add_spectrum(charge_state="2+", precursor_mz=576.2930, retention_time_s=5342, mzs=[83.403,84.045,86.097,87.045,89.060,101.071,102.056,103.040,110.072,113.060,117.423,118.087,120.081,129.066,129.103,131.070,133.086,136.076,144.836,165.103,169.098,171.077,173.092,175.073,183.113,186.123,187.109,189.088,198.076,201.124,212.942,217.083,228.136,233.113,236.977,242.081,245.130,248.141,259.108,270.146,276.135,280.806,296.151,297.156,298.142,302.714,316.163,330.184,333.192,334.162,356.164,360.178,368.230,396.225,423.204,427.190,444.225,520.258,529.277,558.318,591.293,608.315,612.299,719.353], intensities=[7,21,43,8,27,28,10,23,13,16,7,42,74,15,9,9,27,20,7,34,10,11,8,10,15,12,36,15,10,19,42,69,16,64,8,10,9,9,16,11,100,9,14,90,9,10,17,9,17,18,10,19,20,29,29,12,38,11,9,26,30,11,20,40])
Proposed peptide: FQFPAQVTDV (99%)
Explained intensity: 46%
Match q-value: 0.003
Precursor neutral mass: 1150.571 Da
Ions assigned: [(84.045, "imm Q-NH3"), (101.071, "imm Q"), (118.087, "y1+"), (120.081, "imm F"), (233.113, "y2+"), (248.141, "a2+"), (259.108, "b2-NH3+"), (276.135, "b2+"), (297.156, "internal PAQ"), (334.162, "y3+"), (396.225, "internal PAQV"), (423.204, "b3+"), (444.225, "internal QFPA"), (520.258, "b4+"), (591.293, "b5+"), (612.299, "internal PAQVTD"), (719.353, "b6+")]

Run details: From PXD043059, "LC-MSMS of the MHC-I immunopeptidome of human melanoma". Taxon: Homo sapiens. Experimental condition: extract: MHC class I immunoprecipitated peptides. The analysis was done without digesting the sample with a protease. Source instrument: orbitrap.